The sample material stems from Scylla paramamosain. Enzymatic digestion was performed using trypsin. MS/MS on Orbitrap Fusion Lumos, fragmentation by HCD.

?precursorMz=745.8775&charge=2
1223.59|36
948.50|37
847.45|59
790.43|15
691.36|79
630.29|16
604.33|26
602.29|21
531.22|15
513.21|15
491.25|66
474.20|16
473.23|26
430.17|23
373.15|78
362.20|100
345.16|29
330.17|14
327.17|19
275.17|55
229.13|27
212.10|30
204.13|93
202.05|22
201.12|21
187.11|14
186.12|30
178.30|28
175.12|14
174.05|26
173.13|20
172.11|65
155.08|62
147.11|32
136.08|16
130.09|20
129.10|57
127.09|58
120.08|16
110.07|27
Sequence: LGPGW[Dioxidation]TGVSIESAGK (high)
Chemical formula: C65H103N17O23
Monoisotopic mass: 1489.7413 Da
Share of listed intensity explained: 77%
Bond coverage: 11 of 14
Species: Scylla paramamosain
Measured neutral mass: 1489.740 Da
Stretches of unproven order: L1-P3, G4-W5
Identified fragments:
127.09 int(GP-CO)
129.10 y1-H2O
130.09 y1-NH3
147.11 y1
155.08 int(GP)
173.13 int(SI-CO)
186.12 y2-H2O
187.11 y2-NH3
201.12 int(SI)
204.13 y2
212.10 int(GPG)
275.17 y3
330.17 int(SIE)
362.20 y4
373.15 int(PGW[Dioxidation])
430.17 int(GPGW[Dioxidation])
473.23 y5-H2O
474.20 int(PGW[Dioxidation]T)
491.25 y5
531.22 int(PGW[Dioxidation]TG)
604.33 y6
630.29 int(PGW[Dioxidation]TGV)
691.36 y7
790.43 y8
847.45 y9
948.50 y10
1223.59 y12